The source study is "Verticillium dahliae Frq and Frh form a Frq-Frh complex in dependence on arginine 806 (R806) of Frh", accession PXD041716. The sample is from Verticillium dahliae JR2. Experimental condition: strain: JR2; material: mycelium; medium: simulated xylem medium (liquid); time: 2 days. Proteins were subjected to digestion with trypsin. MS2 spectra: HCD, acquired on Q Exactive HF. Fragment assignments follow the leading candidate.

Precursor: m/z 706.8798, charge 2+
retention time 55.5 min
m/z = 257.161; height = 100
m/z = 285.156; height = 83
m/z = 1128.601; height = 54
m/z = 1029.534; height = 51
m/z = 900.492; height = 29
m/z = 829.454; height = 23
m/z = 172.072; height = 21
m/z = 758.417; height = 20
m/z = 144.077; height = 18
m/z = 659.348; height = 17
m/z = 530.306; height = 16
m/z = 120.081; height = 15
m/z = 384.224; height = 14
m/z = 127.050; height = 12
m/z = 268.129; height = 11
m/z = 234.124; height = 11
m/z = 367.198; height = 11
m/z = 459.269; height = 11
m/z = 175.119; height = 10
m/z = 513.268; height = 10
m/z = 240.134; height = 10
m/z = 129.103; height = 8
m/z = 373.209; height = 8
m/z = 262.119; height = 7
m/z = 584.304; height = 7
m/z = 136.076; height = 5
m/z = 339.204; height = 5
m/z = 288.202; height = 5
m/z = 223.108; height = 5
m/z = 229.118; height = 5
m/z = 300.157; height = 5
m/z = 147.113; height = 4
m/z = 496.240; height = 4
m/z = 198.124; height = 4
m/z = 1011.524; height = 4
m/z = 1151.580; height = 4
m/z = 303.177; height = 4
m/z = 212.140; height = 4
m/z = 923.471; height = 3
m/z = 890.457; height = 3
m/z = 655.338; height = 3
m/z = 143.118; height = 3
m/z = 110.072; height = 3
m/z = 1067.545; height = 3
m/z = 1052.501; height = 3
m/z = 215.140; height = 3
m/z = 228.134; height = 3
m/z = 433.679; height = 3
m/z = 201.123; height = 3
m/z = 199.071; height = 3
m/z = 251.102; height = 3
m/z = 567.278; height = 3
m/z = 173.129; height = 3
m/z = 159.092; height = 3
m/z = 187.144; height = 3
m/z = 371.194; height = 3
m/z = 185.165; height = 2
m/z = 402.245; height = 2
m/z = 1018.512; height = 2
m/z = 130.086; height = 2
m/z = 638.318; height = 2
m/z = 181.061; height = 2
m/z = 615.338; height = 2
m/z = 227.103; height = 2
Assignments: 175.12 (y1 +R) | 303.18 (y2 +Q) | 402.25 (y3 +V) | 459.27 (y4 +G) | 530.31 (y5 +A) | 659.35 (y6 +E) | 758.42 (y7 +V) | 829.45 (y8 +A) | 900.49 (y9 +A) | 1029.53 (y10 +E) | 1128.60 (y11 +V) | 172.07 (b1 +(cam)-N) | 285.16 (b2 +L) | 384.22 (b3 +V) | 513.27 (b4 +E) | 584.30 (b5 +A) | 655.34 (b6 +A) | 268.13 (b2-NH3) | 367.20 (b3-NH3) | 496.24 (b4-NH3) | 567.28 (b5-NH3) | 638.32 (b6-NH3) | 144.08 (a1) | 257.16 (a2) | 201.12 (internal VE-CO) | 228.13 (internal VQ) | 229.12 (internal VE) | 300.16 (internal VEA) | 371.19 (internal VEAA)
Matches:
1. (cam)-NLVEAAVEAGVQR | 50%
2. another sequence or form | 50%
Neutral mass: 1411.745 Da